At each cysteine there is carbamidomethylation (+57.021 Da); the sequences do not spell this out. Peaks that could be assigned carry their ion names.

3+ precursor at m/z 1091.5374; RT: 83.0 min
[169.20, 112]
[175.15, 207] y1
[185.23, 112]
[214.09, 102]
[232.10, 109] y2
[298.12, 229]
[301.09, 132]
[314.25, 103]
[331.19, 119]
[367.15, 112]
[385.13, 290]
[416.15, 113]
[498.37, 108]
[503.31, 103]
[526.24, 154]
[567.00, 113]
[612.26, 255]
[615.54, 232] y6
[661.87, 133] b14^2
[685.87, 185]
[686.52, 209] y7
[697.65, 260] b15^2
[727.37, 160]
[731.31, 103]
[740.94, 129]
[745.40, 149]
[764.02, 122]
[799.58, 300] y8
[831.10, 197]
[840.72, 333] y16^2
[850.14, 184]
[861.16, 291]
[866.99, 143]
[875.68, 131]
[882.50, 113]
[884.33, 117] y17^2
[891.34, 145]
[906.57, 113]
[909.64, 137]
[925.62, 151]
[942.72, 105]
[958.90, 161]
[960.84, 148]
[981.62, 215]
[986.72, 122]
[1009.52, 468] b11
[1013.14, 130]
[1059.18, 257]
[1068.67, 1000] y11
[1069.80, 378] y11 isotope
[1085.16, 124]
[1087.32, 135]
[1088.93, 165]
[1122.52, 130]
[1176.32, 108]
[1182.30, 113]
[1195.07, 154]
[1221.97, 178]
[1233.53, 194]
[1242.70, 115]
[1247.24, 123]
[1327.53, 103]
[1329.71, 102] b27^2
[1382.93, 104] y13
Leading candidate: SNAPHGTSDAAPSEALSPAEWQPATLAAQALGR
Reliability: strong, 90%
Molecular formula: C140H218N42O49
Calculated monoisotopic mass: 3271.5858 Da
Error: +1.4 ppm
Matched intensity: 35%
Bonds covered: 12 of 32
Order not shown by the fragments: S1-A11, P12-E14, P18-E20, W21-Q22, P23-T25, A28-L31

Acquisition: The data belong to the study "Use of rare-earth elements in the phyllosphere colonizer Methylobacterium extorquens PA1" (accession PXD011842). Organism of origin: Methylorubrum extorquens PA1. Recorded for this sample: strain: PA1; material: bacterial cells. For digestion, trypsin was used. Mass spectrometer Orbitrap Fusion, fragmentation HCD. The fragment scans are low resolution (about ±0.5 m/z).